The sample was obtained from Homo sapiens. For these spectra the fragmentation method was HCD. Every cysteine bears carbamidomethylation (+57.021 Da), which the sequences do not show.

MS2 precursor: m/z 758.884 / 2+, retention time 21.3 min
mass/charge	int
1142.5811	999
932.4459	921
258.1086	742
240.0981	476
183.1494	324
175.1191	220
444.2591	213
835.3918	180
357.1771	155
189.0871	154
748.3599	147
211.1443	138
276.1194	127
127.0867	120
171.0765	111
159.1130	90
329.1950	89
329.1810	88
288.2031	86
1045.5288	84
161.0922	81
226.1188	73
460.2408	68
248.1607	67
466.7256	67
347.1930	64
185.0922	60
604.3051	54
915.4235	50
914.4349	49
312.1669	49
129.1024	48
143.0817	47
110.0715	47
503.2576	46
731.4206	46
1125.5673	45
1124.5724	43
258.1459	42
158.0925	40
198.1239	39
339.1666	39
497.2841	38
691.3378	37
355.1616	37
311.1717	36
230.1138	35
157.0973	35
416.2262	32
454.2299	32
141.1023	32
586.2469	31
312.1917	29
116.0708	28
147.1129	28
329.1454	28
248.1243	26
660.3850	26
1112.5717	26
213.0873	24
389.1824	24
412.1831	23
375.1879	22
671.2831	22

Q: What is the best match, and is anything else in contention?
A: TSSVPLPSGSTSSPGR
ID confidence: 0.99
Close rivals: nothing close

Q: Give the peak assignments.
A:
157.10,internal PS-CO
158.09,y1-NH3
161.09,a2
171.08,b2-H2O
175.12,y1
183.15,internal PL-CO
185.09,internal PS
189.09,b2
211.14,internal PL
248.12,a3
258.11,b3-H2O
276.12,b3
312.17,y3-NH3
329.15,internal PSGS
329.20,y3
347.19,a4
357.18,b4-H2O
375.19,b4
416.23,y4
454.23,b5-H2O
466.73,y10^2+
503.26,y5
604.31,y6
691.34,y7
748.36,y8
835.39,y9
914.43,y10-H2O
915.42,y10-NH3
932.45,y10
1045.53,y11
1124.57,y12-H2O
1125.57,y12-H2O M+1
1142.58,y12

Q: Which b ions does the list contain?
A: b2, b3 and b4.

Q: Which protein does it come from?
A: Sorting nexin-17 (SNX17, Q15036), residues 324 to 339.